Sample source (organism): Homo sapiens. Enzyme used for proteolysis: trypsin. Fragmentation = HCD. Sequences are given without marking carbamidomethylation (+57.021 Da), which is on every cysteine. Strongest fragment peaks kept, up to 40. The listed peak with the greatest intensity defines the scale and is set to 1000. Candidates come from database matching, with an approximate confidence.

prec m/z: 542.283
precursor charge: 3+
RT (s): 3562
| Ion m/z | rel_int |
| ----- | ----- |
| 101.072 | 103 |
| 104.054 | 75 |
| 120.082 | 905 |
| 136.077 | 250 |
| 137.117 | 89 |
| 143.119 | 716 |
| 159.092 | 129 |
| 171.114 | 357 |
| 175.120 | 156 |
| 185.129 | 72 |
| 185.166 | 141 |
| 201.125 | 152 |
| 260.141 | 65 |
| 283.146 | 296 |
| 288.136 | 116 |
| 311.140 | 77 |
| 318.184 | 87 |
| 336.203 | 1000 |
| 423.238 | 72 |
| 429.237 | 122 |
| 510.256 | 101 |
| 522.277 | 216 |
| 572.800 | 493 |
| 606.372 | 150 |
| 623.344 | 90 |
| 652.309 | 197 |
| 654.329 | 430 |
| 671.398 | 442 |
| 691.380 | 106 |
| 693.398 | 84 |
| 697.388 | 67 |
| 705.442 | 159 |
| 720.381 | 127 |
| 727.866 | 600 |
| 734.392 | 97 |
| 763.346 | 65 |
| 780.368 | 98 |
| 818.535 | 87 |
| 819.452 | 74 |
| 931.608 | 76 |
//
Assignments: 120.082 -> imm. F | 136.077 -> imm. Y | 143.119 -> a2 | 159.092 -> imm. W | 171.114 -> b2 | 175.120 -> y1 | 260.141 -> internal-TW-CO | 283.146 -> internal-FY-CO | 288.136 -> internal-TW | 311.140 -> internal-FY | 318.184 -> b3 | 336.203 -> y6++ | 429.237 -> y8++ | 522.277 -> y9++ | 572.800 -> y10++ | 654.329 -> y11++ | 671.398 -> y6 | 727.866 -> y12++
Proposed peptide: AVFYTWADPVGSRR 0.99
Mods: none
Calculated monoisotopic mass: 1623.8158 Da
Bonds covered: 7 of 13
Measured neutral mass: 1623.827 Da
Order not fixed by the main ion series: A1-V2, A7-D8, P9-R13